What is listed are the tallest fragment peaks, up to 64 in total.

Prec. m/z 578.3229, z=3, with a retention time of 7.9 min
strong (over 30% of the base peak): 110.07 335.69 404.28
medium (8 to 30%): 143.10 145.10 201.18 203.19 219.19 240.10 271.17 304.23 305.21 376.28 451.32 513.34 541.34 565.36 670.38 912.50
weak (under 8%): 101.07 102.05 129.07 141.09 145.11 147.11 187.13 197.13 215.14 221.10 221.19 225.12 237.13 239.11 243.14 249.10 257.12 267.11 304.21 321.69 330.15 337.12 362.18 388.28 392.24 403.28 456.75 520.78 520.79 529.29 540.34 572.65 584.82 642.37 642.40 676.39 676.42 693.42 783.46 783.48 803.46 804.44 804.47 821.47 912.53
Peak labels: {"Q immonium": 101.07, "E immonium": 102.05, "H immonium": 110.07, "internal HE-CO": 239.11, "internal HE-H2O": 249.10, "internal QQ": 257.12, "internal HE": 267.11, "b2^2": 271.17, "intact tag": 305.21, "b3^2": 335.69, "a1": 376.28, "b4^2": 392.24, "b1": 404.28, "y1": 451.32, "b5^2": 456.75, "a2": 513.34, "b6^2": 520.79, "b2": 541.34, "y2": 565.36, "prec-NH3^3": 572.65, "b7^2": 584.82, "a3": 642.40, "b3": 670.38, "y3-NH3": 676.39, "y3": 693.42, "b4": 783.46, "y4-H2O": 803.46, "y4-NH3": 804.44, "y4-H2O iso1": 804.47, "y4": 821.47, "b5": 912.50}
Assignment: (+304.21)-VHELEQQNK(+304.21)
Est. probability: 0.99
Molecular formula: C61[13C]14H125N21[15N]2O23
Calculated mass: 1731.9729 Da
Intensity explained: 70%
Bond coverage: 8 of 8
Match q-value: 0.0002
Organism: Rattus norvegicus
Observed mass: 1731.947 Da

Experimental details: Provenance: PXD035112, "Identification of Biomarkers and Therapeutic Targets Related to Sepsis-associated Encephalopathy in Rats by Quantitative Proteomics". Biological source: Rattus norvegicus. The study looks for brain proteins altered in sepsis-associated encephalopathy in a rat model. Rats got cecal ligation and puncture (CLP) or sham surgery, whole brains were taken 24 h later, and pooled brain lysates from both groups were compared by isobaric-labelled quantitative proteomics. Whole brains (3 pooled per tube) lysed in SDS buffer, reduced, alkylated, trypsin digested, iTRAQ 8-plex labelled, high-pH reversed-phase fractionated into 12 fractions, nano-LC C18 with data-dependent acquisition on a TripleTOF 5600. Recorded for this sample: strain: Sprague-Dawley; material: whole brain tissue; time: 24 h after surgery; mixed groups: cecal ligation and puncture sepsis and sham surgery. Peptides were generated by digestion with trypsin. Acquisition was done on TripleTOF 5600.